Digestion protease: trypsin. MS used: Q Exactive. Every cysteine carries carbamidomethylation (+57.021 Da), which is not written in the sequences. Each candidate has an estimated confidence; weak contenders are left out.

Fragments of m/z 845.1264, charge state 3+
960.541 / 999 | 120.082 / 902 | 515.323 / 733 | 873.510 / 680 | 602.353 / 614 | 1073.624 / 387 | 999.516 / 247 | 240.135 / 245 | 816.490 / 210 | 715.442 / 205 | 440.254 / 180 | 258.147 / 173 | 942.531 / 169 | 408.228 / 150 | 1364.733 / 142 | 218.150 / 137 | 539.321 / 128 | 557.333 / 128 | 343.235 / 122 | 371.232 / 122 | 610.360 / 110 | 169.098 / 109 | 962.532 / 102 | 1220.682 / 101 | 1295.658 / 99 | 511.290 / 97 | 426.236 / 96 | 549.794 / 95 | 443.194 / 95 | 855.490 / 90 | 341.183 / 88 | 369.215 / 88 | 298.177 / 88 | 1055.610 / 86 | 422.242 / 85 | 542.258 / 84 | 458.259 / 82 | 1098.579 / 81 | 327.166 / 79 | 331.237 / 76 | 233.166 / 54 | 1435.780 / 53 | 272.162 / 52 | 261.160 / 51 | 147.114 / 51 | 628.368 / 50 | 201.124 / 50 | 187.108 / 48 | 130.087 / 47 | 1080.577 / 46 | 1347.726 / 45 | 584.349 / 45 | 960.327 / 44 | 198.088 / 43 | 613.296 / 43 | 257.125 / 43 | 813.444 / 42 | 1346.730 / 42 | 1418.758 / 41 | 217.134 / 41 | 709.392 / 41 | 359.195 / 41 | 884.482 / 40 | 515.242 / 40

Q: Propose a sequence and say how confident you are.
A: VSALSVAGQADVAGSFLSGTLSPSLAK
How sure: 99%
Could also be: none

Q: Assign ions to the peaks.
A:
- 147.114: y(1)
- 218.150: y(2)
- 331.237: y(3)
- 515.323: y(5)
- 602.353: y(6)
- 715.442: y(7)
- 816.490: y(8)
- 873.510: y(9)
- 960.541: y(10)
- 1073.624: y(11)
- 1220.682: y(12)
- 1364.733: y(14)
- 1435.780: y(15)
- 187.108: b(2)
- 258.147: b(3)
- 371.232: b(4)
- 458.259: b(5)
- 557.333: b(6)
- 628.368: b(7)
- 813.444: b(9)
- 884.482: b(10)
- 999.516: b(11)
- 1098.579: b(12)
- 130.087: y(1)-NH3
- 201.124: y(2)-NH3
- 584.349: y(6)-H2O
- 855.490: y(9)-H2O
- 942.531: y(10)-H2O
- 1055.610: y(11)-H2O
- 1346.730: y(14)-H2O
- 1347.726: y(14)-NH3
- 1418.758: y(15)-NH3
- 709.392: y(15)-H2O^2+
- 169.098: b(2)-H2O
- 240.135: b(3)-H2O
- 440.254: b(5)-H2O
- 539.321: b(6)-H2O
- 610.360: b(7)-H2O
- 1080.577: b(12)-H2O
- 1295.658: b(15)-H2O
- 343.235: a(4)
- 233.166: int FL-CO
- 257.125: int AGQ
- 261.160: int FL
- 272.162: int SAL
- 298.177: int LSP
- 359.195: int SALS
- 369.215: int PSLA
- 120.082: Imm-F